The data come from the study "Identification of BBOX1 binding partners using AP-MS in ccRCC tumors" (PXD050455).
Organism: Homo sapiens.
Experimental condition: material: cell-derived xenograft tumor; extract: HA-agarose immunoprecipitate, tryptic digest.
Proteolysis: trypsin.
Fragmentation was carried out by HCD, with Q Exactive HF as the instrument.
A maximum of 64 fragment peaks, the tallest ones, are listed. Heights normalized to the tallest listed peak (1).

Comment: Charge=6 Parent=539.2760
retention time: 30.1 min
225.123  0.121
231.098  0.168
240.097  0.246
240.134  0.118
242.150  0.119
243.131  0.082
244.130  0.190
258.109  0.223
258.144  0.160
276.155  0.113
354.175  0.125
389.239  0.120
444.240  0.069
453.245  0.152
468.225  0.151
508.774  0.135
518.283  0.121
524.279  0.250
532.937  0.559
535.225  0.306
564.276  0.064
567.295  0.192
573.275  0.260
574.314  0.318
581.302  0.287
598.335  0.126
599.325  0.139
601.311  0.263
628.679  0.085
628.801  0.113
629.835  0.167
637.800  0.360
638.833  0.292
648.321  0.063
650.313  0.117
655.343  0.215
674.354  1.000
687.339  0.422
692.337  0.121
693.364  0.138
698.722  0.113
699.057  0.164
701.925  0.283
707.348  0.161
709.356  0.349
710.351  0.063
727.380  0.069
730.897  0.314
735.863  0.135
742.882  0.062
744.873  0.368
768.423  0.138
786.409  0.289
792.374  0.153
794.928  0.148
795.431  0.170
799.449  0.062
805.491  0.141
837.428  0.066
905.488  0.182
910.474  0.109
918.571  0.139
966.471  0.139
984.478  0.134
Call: ENKNLQQEISDLTEQIAEGGKHIHELEK, probability 99%
Modifications: none | Calculated monoisotopic mass: 3229.6215 Da | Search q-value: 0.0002 | Protein's organism: Homo sapiens | Stretches of unproven order: E1-Q6, Q7-E8, I9-D11, L12-E14, G19-K21, E27-K28
Matched peaks:
225.123  0.121 unassigned
231.098  0.168 internal-TE
240.097  0.246 internal-QE-18
240.134  0.118 unassigned
242.150  0.119 internal-LQ
243.131  0.082 unassigned
244.130  0.190 unassigned
258.109  0.223 internal-QE
258.144  0.160 y2-18
276.155  0.113 y2
354.175  0.125 b3-18
389.239  0.120 y3
444.240  0.069 y7-18(2+)
453.245  0.152 y7(2+)
468.225  0.151 b4-18
508.774  0.135 y8-17(2+)
518.283  0.121 y4
524.279  0.250 unassigned
532.937  0.559 unassigned
535.225  0.306 unassigned
564.276  0.064 unassigned
567.295  0.192 unassigned
573.275  0.260 unassigned
574.314  0.318 y10(2+)
581.302  0.287 b5-18
598.335  0.126 unassigned
599.325  0.139 unassigned
601.311  0.263 unassigned
628.679  0.085 unassigned
628.801  0.113 unassigned
629.835  0.167 y11-18(2+)
637.800  0.360 unassigned
638.833  0.292 y11(2+)
648.321  0.063 unassigned
650.313  0.117 b11(2+)
655.343  0.215 y5
674.354  1.000 y12(2+)
687.339  0.422 unassigned
692.337  0.121 unassigned
693.364  0.138 unassigned
698.722  0.113 unassigned
699.057  0.164 unassigned
701.925  0.283 unassigned
707.348  0.161 unassigned
709.356  0.349 b6-18
710.351  0.063 b6-17
727.380  0.069 b6
730.897  0.314 y13(2+)
735.863  0.135 unassigned
742.882  0.062 unassigned
744.873  0.368 unassigned
768.423  0.138 y6
786.409  0.289 y14-17(2+)
792.374  0.153 unassigned
794.928  0.148 y14(2+)
795.431  0.170 y14(2+) iso1
799.449  0.062 unassigned
805.491  0.141 unassigned
837.428  0.066 b7-18
905.488  0.182 y7
910.474  0.109 unassigned
918.571  0.139 unassigned
966.471  0.139 b8-18
984.478  0.134 b8